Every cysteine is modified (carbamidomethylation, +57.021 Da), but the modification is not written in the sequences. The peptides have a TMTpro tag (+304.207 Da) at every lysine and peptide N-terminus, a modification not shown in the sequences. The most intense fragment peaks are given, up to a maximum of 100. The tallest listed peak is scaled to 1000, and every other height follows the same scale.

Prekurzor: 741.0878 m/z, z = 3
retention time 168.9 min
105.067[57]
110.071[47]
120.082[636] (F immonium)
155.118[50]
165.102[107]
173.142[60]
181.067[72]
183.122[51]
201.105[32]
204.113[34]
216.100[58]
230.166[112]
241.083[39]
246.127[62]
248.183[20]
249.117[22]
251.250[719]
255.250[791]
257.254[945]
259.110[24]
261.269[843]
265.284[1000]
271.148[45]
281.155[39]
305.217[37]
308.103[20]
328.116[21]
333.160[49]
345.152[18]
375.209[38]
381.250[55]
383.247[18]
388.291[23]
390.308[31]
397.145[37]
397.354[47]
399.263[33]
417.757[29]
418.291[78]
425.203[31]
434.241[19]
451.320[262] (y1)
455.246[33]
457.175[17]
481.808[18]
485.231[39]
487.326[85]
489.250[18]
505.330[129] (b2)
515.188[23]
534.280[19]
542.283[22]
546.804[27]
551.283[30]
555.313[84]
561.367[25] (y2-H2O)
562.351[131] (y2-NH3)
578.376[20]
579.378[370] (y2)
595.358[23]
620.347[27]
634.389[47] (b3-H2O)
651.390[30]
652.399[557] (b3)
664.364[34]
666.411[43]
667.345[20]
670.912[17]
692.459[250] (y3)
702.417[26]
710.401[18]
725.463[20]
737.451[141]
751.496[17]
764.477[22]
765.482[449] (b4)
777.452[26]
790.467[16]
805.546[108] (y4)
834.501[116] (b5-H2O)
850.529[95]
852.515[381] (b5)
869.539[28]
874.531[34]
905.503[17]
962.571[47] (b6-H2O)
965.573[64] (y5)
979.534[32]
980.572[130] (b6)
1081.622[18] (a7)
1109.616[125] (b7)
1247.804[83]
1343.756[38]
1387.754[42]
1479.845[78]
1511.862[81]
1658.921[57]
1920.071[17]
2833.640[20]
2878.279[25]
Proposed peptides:
- LSFISQEFCLLQK	secure
Modified residues: only the fixed ones
Chemical formula: C90[13C]14H167N19[15N]4O27S
Monoisotopic mass: 2220.2474 Da
Cleavages seen: 11 of 12
Measured neutral mass: 2220.242 Da
Probably mixed in: TFLALINQVFPAEEDSKK [z=4] - b3 666.411, b4 737.451, b5 850.529, y6 1343.756, y8 1511.862, y9 1658.921

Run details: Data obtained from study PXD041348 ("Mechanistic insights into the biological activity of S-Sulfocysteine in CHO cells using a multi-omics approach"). Source species: Cricetulus griseus. The sample: run type: fraction series; strain: CHO-K1 GS; material: cells; extract: tryptic peptides, high pH reversed-phase fraction; fraction: fraction 4. For digestion, trypsin was used. MS/MS acquired on timsTOF Pro.